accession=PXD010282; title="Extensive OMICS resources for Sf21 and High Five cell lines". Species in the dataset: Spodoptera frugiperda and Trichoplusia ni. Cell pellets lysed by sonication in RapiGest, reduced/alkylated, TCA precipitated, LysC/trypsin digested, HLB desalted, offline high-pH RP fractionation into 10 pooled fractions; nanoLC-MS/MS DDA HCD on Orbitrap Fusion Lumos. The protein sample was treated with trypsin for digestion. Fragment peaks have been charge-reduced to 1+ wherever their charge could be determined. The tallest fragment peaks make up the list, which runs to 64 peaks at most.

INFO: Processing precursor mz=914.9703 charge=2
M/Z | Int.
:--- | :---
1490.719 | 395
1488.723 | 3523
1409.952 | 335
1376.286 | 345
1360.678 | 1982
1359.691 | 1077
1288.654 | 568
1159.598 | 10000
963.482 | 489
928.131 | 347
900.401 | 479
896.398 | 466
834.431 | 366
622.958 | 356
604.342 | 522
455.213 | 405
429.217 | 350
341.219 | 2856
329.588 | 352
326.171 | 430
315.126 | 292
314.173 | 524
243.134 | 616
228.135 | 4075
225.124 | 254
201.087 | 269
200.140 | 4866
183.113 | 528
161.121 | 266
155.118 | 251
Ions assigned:
ion	m/z
y5	604.34
y7 +ET	834.43
y8 +E	963.48
y10 +PV	1159.60
y11 +E	1288.65
y12 +A	1359.69
y13 +E	1488.72
b2 +NL	228.14
b3 +I	341.22
a2	200.14
internal EA	201.09
internal IE-H2O	225.12
internal IE	243.13
internal IEA	314.17
internal EPV	326.17
internal EPVE	455.21
Match: NLIEAEPVEETTGWIK
Chance of being right: 0.99
Lower-ranked matches: none in contention
Molecular formula: C82H129N19O28
Calculated monoisotopic mass: 1827.9254 Da
Precursor error: +0.3 ppm
Share of listed intensity explained: 82%
Cleavages seen: 8 of 15
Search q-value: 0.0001
Neutral mass: 1827.926 Da
Residues the ladder does not order: N1-L2, P7-V8, E10-T11, T12-K16